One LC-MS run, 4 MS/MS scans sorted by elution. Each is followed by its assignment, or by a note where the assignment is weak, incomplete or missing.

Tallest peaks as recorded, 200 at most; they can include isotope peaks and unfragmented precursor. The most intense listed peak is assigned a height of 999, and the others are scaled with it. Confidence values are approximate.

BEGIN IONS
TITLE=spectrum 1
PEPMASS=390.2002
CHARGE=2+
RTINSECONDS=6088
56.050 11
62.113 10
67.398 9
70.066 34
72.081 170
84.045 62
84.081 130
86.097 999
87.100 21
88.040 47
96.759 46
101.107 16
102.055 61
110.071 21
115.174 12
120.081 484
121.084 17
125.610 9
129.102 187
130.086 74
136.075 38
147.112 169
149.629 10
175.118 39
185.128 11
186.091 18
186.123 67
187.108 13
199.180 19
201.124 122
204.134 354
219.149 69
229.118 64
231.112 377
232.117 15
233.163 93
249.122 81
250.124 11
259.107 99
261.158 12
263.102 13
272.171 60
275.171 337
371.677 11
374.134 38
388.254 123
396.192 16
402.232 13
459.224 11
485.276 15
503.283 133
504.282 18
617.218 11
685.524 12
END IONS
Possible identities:
1. EFDLAGK (prob. 0.95)
Identified fragments: 84.045 E-H2O immonium | 84.081 K-NH3 immonium | 86.097 L/I immonium | 87.100 L/I immonium iso1 | 88.040 D immonium | 101.107 K immonium | 102.055 a1 | 120.081 F immonium | 121.084 F immonium iso1 | 129.102 y1-H2O | 130.086 y1-NH3 | 147.112 y1 | 185.128 internal LA | 186.123 y2-H2O | 187.108 y2-NH3 | 201.124 internal DL-CO | 204.134 y2 | 229.118 internal DL | 249.122 a2 | 250.124 a2 iso1 | 259.107 b2-H2O | 263.102 internal FD | 275.171 y3 | 374.134 b3-H2O | 388.254 y4 | 485.276 y5-H2O | 503.283 y5 | 504.282 y5 iso1

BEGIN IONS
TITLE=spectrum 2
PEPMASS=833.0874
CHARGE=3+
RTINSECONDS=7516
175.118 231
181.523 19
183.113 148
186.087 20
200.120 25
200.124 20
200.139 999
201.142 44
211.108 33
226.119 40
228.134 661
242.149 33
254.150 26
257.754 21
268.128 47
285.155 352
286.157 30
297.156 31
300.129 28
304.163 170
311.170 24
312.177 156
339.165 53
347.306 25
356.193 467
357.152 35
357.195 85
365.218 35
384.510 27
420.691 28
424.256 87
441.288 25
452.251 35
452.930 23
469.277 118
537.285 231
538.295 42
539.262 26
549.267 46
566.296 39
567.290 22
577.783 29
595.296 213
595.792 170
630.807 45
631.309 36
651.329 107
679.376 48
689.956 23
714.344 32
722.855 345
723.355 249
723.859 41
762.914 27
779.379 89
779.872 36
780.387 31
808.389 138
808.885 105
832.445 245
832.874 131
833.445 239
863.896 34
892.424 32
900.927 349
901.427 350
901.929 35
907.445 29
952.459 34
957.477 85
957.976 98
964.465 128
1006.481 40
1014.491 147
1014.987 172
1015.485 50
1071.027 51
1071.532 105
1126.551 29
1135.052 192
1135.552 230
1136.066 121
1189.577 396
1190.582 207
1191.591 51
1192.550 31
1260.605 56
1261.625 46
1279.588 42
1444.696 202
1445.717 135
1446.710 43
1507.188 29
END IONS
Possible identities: no reliable match

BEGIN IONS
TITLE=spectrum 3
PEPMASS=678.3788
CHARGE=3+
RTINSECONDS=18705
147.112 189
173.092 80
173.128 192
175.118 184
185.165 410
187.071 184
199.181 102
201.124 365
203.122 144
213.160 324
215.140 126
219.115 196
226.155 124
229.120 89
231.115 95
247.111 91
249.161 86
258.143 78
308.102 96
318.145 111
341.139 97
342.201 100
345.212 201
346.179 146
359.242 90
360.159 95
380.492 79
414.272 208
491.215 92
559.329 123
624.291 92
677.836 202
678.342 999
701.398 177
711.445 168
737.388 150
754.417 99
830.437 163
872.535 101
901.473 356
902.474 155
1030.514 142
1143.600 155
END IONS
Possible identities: unknown

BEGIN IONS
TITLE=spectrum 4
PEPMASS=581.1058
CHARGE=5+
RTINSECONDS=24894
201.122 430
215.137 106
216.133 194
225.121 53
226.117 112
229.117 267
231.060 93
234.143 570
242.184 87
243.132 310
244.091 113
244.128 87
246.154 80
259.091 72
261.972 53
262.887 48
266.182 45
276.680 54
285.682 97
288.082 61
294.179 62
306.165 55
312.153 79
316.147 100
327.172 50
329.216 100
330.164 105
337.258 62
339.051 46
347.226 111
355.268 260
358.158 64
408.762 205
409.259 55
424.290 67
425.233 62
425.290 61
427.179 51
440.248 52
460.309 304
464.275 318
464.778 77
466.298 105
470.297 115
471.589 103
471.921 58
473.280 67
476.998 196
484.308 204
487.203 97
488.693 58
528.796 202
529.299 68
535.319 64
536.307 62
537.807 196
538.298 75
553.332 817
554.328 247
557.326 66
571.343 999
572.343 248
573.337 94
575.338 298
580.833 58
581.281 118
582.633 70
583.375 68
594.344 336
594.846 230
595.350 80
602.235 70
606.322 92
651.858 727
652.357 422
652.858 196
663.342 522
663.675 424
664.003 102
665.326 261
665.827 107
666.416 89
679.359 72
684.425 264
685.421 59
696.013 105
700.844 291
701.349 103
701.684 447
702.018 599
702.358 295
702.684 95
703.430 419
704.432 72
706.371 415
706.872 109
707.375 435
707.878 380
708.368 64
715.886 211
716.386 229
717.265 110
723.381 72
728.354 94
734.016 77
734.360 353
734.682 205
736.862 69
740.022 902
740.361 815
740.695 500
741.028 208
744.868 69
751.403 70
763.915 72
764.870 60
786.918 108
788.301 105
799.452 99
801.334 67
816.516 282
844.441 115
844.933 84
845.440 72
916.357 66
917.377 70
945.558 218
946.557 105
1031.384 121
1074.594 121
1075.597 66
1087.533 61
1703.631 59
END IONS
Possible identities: unknown

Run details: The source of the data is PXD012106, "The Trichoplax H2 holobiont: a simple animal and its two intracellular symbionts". Sample species: Trichoplax sp. H2. The sample: material: whole animals. Cleaved with trypsin. The measurements used Q Exactive as the mass spectrometer and HCD for fragmentation.